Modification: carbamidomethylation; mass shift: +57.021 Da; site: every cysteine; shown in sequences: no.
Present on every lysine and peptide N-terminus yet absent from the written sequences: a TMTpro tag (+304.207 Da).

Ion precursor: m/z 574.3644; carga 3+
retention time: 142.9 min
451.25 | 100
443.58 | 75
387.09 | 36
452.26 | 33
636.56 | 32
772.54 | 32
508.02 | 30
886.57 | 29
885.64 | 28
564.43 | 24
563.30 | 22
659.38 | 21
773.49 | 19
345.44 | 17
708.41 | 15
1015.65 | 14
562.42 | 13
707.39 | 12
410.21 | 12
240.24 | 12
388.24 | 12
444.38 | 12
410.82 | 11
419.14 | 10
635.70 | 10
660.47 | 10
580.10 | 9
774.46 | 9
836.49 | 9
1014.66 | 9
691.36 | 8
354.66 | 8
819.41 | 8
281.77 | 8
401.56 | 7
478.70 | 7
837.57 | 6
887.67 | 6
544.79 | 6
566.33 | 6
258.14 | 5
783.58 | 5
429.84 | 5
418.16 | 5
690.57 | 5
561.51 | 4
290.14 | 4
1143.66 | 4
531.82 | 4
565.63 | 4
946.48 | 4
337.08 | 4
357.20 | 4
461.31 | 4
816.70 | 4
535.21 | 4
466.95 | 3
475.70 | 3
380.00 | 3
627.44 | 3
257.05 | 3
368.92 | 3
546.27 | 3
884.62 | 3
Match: LLQLIEQQK
Conf.: 0.99
Modifications: only the fixed ones; Chemical formula: C66[13C]14H139N15[15N]4O21; Precursor mass error: -1.8 ppm; Protein: Spindle and centriole-associated protein 1 (SPICE1, Q8N0Z3); Species: Homo sapiens; Measured neutral mass: 1720.071 Da; Residues whose order the peaks leave open: L1-Q3
Identified fragments:
- y2++, 290.14
- y3++, 354.66
- b4++, 387.09
- y4-NH3++ or y4-H2O++, 410.21
- y4++, 419.14
- b5++, 443.58
- y1+, 451.25
- y1+ isotope, 452.26
- b6++, 508.02
- y6++, 531.82
- b7-H2O++ or b7-NH3++, 563.30
- b8++, 635.70
- b3+, 659.38
- b3+ isotope, 660.47
- y3+, 707.39
- b4+, 772.54
- b4+ isotope, 773.49
- y4-NH3+, 819.41
- y4+, 836.49
- b5+, 885.64
- b6+, 1014.66

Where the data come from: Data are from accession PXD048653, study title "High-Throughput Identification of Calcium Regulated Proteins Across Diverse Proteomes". The origin of the sample is Homo sapiens. HEK293T lysate mixed with EGTA, CaCl2, MgCl2 or both, heated 42-62 °C, soluble fraction collected; reduced, alkylated, SP3 cleanup, LysC/trypsin digestion, TMTpro labelling, fractionation; Orbitrap Eclipse LC-MS/MS. Recorded for this sample: strain: HEK293T; material: cell lysate, soluble fraction after heating; treatment: thermal gradient 42-62 °C (PISA); fraction: 3. Enzyme: trypsin. Data were collected with CID fragmentation on Orbitrap Eclipse. Fragments were measured at unit resolution, so match them within 0.5 m/z.